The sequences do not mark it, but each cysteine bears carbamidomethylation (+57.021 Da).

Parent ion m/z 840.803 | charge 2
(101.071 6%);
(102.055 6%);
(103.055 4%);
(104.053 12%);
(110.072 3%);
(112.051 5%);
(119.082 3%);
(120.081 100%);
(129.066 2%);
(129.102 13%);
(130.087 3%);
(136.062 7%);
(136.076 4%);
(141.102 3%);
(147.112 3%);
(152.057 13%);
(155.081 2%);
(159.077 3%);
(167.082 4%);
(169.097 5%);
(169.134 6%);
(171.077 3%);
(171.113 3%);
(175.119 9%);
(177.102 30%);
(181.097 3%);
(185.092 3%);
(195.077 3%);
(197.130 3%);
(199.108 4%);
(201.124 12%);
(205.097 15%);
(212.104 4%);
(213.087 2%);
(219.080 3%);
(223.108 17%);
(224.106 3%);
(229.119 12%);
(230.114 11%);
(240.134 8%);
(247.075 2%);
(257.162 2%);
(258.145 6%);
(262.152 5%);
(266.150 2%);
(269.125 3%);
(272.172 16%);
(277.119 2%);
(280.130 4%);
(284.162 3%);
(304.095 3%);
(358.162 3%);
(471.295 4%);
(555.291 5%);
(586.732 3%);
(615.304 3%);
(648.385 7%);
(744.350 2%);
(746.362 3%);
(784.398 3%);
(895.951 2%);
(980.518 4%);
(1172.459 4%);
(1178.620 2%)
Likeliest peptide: VEEKEES(ph)DEDMGFG - probable, 90%
Formula: C65H98N15O33PS; Share of listed intensity explained: 43%; Cleavages seen: 6 of 13; Precursor neutral mass: 1679.591 Da; Residues whose order the peaks leave open: V1-E2, K4-E5, S7-M11, F13-G14
Fragment annotation:
102.06,immonium E
104.05,immonium M
120.08,immonium F
201.12,a(2)
205.10,y(2)-H2O
223.11,y(2)
229.12,b(2)
280.13,y(3)
304.10,int DMG
358.16,b(3)
586.73,b(10)-H3PO4²⁺
615.30,b(5)
744.35,b(6)
1172.46,b(10)-H3PO4

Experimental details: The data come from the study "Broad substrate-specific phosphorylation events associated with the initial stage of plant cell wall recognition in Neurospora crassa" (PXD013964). The origin of the sample is Neurospora crassa. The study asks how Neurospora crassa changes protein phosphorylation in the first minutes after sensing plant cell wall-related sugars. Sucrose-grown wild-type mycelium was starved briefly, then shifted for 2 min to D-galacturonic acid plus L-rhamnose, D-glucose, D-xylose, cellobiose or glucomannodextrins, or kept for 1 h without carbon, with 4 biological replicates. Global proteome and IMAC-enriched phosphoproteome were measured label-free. Protease for the digest: trypsin. Analysis was carried out on Q Exactive.